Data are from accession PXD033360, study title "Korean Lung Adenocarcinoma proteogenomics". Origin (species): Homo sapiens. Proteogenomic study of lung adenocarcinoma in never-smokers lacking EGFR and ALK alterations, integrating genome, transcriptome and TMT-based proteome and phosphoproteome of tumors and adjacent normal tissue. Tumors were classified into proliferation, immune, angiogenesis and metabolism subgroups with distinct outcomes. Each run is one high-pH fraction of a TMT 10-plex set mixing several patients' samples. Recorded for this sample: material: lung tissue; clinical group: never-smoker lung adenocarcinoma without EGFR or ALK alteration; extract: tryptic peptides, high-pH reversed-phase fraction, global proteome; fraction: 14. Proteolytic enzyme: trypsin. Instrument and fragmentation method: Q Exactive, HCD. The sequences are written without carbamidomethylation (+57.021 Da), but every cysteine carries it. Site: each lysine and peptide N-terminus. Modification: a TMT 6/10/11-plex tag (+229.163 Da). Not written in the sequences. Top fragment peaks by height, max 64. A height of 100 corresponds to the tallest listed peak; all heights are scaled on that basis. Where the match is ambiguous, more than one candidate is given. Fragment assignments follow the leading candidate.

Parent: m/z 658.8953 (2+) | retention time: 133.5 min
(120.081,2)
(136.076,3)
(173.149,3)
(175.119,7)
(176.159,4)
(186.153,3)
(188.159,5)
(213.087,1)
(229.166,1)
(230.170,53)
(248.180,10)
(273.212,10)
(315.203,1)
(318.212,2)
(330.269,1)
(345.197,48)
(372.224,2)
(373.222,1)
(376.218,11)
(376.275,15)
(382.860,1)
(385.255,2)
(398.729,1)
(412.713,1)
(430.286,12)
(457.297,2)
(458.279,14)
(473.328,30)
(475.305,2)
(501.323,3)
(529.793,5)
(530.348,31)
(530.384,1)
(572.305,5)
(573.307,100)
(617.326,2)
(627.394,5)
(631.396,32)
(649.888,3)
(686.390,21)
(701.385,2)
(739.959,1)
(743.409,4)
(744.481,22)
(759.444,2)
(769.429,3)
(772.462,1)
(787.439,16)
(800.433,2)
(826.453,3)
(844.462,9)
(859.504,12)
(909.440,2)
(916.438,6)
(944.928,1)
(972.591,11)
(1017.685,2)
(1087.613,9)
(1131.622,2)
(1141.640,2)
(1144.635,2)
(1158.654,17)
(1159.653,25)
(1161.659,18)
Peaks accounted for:
230.170: whole tag
345.197: b1
376.275: y1
430.286: a2
458.279: b2
473.328: y2
530.348: y3
573.307: b3
631.396: y4
649.888: precursor-H2O^2
686.390: b4
744.481: y5
759.444: a5
769.429: b5-H2O
787.439: b5
826.453: b6-H2O
844.462: b6
859.504: y6
972.591: y7
Best hit: DIDITGPK, probability 99%
Modifications: only the fixed ones
Calculated monoisotopic mass: 1315.7753 Da
Precursor error: +0.6 ppm
Cleavages seen: 7 of 7
Protein: Neuroblast differentiation-associated protein AHNAK (AHNAK, Q09666)
Location: 3377-3384
Measured neutral mass: 1315.776 Da
Peptide ends: one end was not made by the enzyme